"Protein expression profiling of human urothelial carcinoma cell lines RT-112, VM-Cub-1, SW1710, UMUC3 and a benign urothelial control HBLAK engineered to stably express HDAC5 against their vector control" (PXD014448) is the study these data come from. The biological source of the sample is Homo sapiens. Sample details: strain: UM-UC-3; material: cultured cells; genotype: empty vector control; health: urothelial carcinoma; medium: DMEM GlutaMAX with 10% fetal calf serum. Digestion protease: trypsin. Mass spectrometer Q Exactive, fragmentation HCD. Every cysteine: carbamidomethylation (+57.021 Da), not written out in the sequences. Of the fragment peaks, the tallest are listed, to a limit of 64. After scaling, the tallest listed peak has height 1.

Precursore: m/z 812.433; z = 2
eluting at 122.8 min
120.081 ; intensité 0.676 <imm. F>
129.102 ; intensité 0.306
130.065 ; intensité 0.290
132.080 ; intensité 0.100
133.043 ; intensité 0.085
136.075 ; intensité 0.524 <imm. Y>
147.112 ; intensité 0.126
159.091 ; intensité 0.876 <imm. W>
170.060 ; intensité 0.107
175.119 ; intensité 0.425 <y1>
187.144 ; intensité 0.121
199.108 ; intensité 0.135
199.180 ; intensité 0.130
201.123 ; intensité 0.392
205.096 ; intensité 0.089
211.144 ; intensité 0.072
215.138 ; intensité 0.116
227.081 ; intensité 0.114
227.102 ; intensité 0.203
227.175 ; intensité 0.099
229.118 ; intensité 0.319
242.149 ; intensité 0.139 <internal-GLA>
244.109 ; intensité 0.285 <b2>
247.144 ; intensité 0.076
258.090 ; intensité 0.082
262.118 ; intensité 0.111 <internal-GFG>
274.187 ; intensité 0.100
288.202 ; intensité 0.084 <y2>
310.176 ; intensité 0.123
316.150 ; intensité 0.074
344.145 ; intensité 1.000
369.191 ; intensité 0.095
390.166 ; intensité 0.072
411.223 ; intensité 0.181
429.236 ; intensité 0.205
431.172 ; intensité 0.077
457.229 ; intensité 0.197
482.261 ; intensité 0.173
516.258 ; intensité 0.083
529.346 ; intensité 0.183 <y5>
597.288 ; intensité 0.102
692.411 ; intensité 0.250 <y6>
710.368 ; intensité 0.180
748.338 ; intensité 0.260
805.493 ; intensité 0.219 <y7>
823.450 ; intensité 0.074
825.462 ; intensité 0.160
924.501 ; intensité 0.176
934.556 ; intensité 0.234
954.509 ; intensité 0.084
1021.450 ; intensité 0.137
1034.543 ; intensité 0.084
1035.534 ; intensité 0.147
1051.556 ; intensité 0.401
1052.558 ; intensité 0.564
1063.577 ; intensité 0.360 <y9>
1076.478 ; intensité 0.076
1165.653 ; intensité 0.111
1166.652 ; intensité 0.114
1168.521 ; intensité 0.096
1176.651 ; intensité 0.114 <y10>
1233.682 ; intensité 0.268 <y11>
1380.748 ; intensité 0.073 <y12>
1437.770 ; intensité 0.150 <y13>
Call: WGFGLEELYGLALR 0.99
PTMs: none; Elemental formula: C78H114N18O20; Bond coverage: 10 of 13; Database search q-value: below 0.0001; Measured neutral mass: 1622.851 Da